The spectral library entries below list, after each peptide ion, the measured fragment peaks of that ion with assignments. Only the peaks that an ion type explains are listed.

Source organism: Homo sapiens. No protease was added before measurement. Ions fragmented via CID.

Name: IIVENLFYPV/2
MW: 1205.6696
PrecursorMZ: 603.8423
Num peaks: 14
215.14 458 y2
378.20 263 y3
525.27 76 y4
569.33 46 b5
638.35 31 y5
665.39 22 b6-NH3
682.41 82 b6
752.40 27 y6
812.46 88 b7-NH3
829.48 265 b7
881.44 41 y7
975.52 357 b8-NH3
980.51 30 y8
992.55 999 b8
ID confidence: very strong

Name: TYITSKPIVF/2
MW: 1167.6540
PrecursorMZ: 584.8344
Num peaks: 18
237.12 728 a2
265.12 598 b2
265.15 82 y2
378.20 298 b3
438.31 86 internal KPIV
452.78 57 y8++
475.29 174 y4
479.25 132 b4
493.29 130 b9-H2O++
502.30 306 b9++
548.27 134 b5-H2O
575.83 69 parent-H2O++
603.39 133 y5
690.42 253 y6
694.38 134 b6
791.47 765 y7
904.55 761 y8
1003.58 999 b9
ID confidence: very strong

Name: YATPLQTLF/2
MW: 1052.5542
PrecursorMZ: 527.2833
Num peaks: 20
166.09 199 y1
187.14 58 internal TL-CO
207.11 29 a2
215.14 104 internal TL
235.11 60 b2
279.17 31 y2
336.16 465 b3
380.22 464 y3
508.28 132 y4
518.28 74 parent-H2O++
546.29 127 b5
656.34 53 b6-H2O
674.35 778 b6
700.40 29 y6-H2O
718.41 731 y6
757.39 42 b7-H2O
775.40 82 b7
801.45 27 y7-H2O
870.47 156 b8-H2O
888.48 999 b8
ID confidence: very strong